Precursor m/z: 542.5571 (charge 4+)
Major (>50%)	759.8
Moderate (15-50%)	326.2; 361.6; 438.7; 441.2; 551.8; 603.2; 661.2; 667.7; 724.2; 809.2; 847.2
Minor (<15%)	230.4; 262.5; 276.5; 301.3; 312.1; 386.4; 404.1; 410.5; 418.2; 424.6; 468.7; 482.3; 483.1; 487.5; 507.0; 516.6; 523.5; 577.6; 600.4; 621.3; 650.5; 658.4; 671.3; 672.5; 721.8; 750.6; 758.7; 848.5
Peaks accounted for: 276.5 is b3++ | 361.6 is b5++ | 418.2 is b6++ | 424.6 is y7++ | 438.7 is b2 | 441.2 is b8+++ | 507.0 is y11+++ | 551.8 is b3 | 603.2 is y8++ | 621.3 is y5 | 650.5 is b4 | 661.2 is b8++ | 667.7 is y9++ | 721.8 is b5 | 724.2 is y10++ | 750.6 is y6 | 759.8 is y11++ | 809.2 is y12++
Match: (+229.16)-AHLVAIEK(+229.16)PEC(+57.02)TGQR
Match confidence: almost certain, 99%
Calculated mass: 2166.1985 Da
Source protein: NADPH-dependent aldehyde reductase ARI1 (ARI1, P53111)
Position in protein: 252-266
Measured neutral mass: 2166.199 Da
Order not shown by the fragments: A1-H2, C11-R15

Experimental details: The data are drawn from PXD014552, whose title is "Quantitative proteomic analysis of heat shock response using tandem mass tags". Sample source (organism): Saccharomyces cerevisiae. Conditions of this sample: run type: fraction series; method: TMT 2-plex, multinotch SPS-MS3, Orbitrap Fusion; fraction: fraction 1. Fragments were measured at unit resolution, so match them within 0.5 m/z.